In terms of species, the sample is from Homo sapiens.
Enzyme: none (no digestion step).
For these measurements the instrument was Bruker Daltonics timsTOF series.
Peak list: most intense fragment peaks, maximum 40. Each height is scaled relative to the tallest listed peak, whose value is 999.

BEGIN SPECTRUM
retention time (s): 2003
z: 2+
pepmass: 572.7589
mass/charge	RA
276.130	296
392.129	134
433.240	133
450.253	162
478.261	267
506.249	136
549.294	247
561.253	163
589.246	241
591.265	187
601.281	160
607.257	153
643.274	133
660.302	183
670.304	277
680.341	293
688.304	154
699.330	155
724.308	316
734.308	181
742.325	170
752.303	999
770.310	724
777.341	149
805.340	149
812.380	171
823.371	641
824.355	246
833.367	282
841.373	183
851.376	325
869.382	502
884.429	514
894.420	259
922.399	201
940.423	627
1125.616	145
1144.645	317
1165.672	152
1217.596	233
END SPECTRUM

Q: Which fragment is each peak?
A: b(6)-H2O = 752.303, b(6) = 770.310, b(8) = 940.423, y(7) = 884.429, b(7) = 869.382, b(7)-H2O = 851.376, y(2) = 276.130, internal KSYV = 478.261, b(5)-H2O = 589.246, b(8)-H2O = 922.399, a(6) = 742.325, b(5) = 607.257, b(3) = 392.129

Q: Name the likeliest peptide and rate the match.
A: EMMKSYVAW (very strong)

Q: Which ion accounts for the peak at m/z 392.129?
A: At m/z 392.129 the ion is b(3), which denotes the first 3 residues (EMM), charge 1+.

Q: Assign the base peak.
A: The signal at m/z 752.303 is annotated b(6)-H2O: the first 6 residues (EMMKSY), charge 1+ after loss of water.

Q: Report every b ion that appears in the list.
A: b3, b5, b6, b7 and b8.